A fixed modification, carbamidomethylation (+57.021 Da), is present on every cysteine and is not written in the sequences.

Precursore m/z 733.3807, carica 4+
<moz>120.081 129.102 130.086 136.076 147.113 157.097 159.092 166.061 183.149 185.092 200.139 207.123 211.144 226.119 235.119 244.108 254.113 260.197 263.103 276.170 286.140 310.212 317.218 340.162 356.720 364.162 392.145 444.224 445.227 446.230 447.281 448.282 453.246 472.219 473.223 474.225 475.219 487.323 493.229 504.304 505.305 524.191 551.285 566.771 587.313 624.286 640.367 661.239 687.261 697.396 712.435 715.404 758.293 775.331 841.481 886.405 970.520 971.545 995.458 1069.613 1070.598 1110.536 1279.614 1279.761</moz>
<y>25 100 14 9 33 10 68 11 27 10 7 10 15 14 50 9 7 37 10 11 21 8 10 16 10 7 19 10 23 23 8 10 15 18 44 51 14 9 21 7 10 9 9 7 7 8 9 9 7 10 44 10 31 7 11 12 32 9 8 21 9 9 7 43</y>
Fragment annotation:
120.081 F immonium
129.102 y1-H2O
130.086 y1-NH3
136.076 Y immonium
147.113 y1
207.123 a2
235.119 b2
260.197 y2
310.212 int. PLV
340.162 int. PQN
356.720 y6 2+
364.162 b3
392.145 int. FDE
453.246 int. PQNL
487.323 y4
493.229 b8 2+
524.191 b4
566.771 b9 2+
624.286 b10 2+
640.367 y11 2+
687.261 b5
712.435 y6
758.293 b6
841.481 y7
886.405 b7
970.520 y8
1279.614 b21 2+
Proposed peptides:
  PHECYAKVFDEFKPLVEEPQNLIK - 90%
Theoretical neutral mass: 2929.4684 Da
Precursor error: +8.6 ppm
Source protein: Albumin (ALB, P02768)
Protein positions: 390-413
Taxon: Homo sapiens

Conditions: The sample was taken from Homo sapiens. Experimental condition: clinical group: histologically normal; time: fetal; material: gut; extract: basic reversed-phase peptide fractionation; method: basic reversed-phase fractionation, LTQ Orbitrap Elite; fraction: 16. Fragment ions were generated by HCD.